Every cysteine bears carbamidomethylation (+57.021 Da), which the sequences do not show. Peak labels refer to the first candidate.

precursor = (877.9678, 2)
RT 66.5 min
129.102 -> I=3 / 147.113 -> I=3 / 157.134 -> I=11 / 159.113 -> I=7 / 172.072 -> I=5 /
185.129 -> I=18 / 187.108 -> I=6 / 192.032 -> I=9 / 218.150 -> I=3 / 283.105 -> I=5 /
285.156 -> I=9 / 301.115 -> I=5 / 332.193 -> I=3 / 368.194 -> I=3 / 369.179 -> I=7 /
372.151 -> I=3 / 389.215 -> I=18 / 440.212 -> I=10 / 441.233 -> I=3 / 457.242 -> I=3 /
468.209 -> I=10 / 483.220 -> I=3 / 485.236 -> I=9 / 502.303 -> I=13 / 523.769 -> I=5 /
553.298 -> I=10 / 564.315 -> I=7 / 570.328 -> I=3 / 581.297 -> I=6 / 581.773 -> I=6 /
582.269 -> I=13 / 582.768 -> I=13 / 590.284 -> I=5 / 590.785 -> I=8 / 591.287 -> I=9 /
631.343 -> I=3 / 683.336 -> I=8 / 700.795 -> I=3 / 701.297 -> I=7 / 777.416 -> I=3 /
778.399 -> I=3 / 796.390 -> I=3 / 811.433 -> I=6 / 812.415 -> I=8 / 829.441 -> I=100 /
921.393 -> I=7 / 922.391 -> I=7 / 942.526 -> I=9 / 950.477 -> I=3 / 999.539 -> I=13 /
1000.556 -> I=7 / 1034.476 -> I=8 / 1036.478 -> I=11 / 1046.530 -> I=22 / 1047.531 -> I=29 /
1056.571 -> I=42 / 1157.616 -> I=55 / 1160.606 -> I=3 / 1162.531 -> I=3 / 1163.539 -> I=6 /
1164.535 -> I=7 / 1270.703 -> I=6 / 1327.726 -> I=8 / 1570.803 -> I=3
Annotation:
147.113  y1 +K
218.150  y2 +A
332.193  y3 +N
389.215  y4 +G
502.303  y5 +L
631.343  y6 +E
829.441  y8 +PT
942.526  y9 +I
999.539  y10 +G
1056.571  y11 +G
1157.616  y12 +T
1270.703  y13 +L
1327.726  y14 +G
1570.803  y16 +EN
185.129  b2 +LA
485.236  b5 +ENG
129.102  y1-H2O
811.433  y8-H2O
812.415  y8-NH3
468.209  b5-NH3
581.297  b6-NH3
796.390  b9-NH3
157.134  a2
457.242  a5
172.072  internal NG
283.105  internal ENG-H2O
285.156  internal NGL
301.115  internal ENG
372.151  internal AENG
441.233  internal IPTE
Potential peptides: {"LAENGLTGGIPTELGNAK": 0.99}
Mods: none
Theoretical neutral mass: 1753.9210 Da
Mass error: +0.0 ppm
Intensity explained: 60%
Protein: non-specific serine/threonine protein kinase (A0A3Q7F740)
Organism: Solanum lycopersicum
Measured neutral mass: 1753.921 Da
Order not fixed by the main ion series: L1-A2, E3-N4, P11-T12

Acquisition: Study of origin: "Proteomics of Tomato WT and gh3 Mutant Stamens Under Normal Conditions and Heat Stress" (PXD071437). Sample species: Solanum lycopersicum. Sample conditions: strain: Micro-Tom; material: stamens from 10 mm floral buds. The protease here was trypsin. Instrument = Q Exactive.